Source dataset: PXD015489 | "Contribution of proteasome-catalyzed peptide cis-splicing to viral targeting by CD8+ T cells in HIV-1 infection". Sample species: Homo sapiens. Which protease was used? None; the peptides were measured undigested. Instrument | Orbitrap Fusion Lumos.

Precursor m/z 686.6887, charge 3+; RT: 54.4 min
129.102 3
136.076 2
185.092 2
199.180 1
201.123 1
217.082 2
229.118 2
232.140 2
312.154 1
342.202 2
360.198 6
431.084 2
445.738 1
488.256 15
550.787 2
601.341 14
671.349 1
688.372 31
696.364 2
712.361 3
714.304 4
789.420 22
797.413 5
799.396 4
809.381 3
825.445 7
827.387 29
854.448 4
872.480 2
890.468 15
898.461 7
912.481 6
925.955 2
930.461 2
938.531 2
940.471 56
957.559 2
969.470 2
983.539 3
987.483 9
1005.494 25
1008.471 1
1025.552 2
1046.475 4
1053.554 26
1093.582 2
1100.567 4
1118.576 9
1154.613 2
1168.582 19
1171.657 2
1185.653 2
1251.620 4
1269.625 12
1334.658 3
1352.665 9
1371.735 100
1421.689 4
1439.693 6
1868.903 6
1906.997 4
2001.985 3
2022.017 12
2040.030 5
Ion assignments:
* 185.092 = a2
* 201.123 = int SL
* 217.082 = int ES
* 229.118 = int LD
* 232.140 = y2
* 342.202 = int LLD
* 360.198 = y3
* 445.738 = y8++
* 488.256 = y4
* 550.787 = y10-H2O++
* 601.341 = y5
* 671.349 = y6-NH3
* 688.372 = y6
* 712.361 = int PERESL
* 714.304 = b6
* 789.420 = y7
* 799.396 = a7
* 809.381 = b7-H2O
* 827.387 = b7
* 890.468 = y8
* 912.481 = a8
* 940.471 = b8
* 987.483 = y9-H2O
* 1005.494 = y9
* 1053.554 = b9
* 1100.567 = y10-H2O
* 1118.576 = y10
* 1168.582 = b10
* 1251.620 = b11-H2O
* 1269.625 = b11
* 1352.665 = b12-H2O
* 1439.693 = b13-H2O
Proposed peptides:
1. DPERESLLLDTTSLQQRG, 99%
PTMs: none
Calculated mass: 2057.0389 Da
Mass error: +2.6 ppm
Matched intensity: 63%
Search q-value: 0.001
Protein match: Calsyntenin-3 (CLSTN3, Q9BQT9)
Observed mass: 2057.044 Da
Order taken from the database: D1-S6, R17-G18